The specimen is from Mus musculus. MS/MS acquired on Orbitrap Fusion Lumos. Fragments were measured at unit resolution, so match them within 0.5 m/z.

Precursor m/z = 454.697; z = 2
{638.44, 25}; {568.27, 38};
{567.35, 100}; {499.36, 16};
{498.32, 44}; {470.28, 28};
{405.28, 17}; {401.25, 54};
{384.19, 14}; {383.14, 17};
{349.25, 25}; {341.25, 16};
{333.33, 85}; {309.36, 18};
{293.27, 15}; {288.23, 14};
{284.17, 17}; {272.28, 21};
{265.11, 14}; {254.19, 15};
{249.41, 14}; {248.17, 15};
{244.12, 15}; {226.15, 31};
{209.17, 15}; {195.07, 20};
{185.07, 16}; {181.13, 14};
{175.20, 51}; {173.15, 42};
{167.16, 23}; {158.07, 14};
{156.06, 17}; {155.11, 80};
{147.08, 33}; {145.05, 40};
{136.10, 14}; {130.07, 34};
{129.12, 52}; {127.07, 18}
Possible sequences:
1) ATAPS[+79.9663]PER	0.60
2) TAAPPS[+79.9663]ER	0.40
More than one peptide fits the precursor and some of the fragments.
Observed mass: 907.379 Da
Fragment ions under the best match: 145.05 a2, 155.11 b2-H2O, 158.07 y1-NH3, 173.15 b2, 175.20 y1, 226.15 b3-H2O, 244.12 b3, 333.33 y5(2+), 341.25 b4, 401.25 y3, 470.28 y4-H3PO4, 567.35 y5-H3PO4, 568.27 y4, 638.44 y6-H3PO4